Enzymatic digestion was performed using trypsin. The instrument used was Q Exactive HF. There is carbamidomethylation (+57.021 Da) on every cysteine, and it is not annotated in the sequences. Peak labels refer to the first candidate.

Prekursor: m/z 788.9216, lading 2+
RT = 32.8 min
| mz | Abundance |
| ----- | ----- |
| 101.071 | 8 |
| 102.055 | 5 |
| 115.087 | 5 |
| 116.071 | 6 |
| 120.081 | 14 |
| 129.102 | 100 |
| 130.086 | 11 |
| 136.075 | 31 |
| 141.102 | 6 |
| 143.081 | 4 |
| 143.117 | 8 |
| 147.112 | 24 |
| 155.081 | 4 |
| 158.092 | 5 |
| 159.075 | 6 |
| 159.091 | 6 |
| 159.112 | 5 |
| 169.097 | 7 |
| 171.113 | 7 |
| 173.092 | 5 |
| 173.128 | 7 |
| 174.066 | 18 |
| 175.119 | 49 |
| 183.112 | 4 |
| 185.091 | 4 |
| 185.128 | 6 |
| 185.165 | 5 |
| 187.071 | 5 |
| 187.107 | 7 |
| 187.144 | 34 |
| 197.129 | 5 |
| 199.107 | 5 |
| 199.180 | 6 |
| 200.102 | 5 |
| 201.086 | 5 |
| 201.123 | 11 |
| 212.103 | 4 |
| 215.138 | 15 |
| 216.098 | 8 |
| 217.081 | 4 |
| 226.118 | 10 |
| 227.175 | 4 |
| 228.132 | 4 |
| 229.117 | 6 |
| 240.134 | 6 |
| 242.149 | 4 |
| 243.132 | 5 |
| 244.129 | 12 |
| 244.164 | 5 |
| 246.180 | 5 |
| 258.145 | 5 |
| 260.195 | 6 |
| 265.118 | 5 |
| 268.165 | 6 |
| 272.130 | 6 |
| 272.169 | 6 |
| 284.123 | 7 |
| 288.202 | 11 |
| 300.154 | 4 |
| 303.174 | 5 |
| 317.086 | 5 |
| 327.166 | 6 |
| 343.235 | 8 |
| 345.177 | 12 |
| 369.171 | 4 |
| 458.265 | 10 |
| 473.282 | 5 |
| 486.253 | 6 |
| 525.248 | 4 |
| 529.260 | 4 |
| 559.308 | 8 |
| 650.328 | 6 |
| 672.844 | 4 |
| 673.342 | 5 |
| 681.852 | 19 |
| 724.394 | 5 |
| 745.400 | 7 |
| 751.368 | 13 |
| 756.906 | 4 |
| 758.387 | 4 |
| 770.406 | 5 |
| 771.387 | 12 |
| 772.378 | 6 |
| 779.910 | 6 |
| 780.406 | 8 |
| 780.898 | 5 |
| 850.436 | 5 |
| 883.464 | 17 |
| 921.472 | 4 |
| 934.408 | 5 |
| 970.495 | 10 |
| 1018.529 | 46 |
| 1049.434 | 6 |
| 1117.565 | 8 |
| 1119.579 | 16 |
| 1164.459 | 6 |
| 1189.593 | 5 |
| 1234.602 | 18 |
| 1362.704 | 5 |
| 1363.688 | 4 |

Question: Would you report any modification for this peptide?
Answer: None to report.

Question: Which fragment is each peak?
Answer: y1 at 175.119; y10 at 1018.529; a2 at 187.144; y13²⁺ at 681.852; y12 at 1234.602; y11 at 1119.579; b2 at 215.138; F immonium at 120.081; y7 at 751.368; internal KDT at 345.177; b4 at 458.265; b5 at 559.308; b3 at 343.235; parent-NH3²⁺ at 780.406; parent-H2O²⁺ at 779.910; internal VTG-H2O at 240.134; internal PAV at 268.165; y6 at 650.328; internal KDT-H2O at 327.166; b2-H2O at 197.129; y1-NH3 at 158.092; y8 at 850.436; internal VTG at 258.145; y13 at 1362.704; y13-NH3²⁺ at 673.342; y13-H2O²⁺ at 672.844; y9 at 921.472

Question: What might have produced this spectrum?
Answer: TIKDTPAVTGFVGDR - 0.99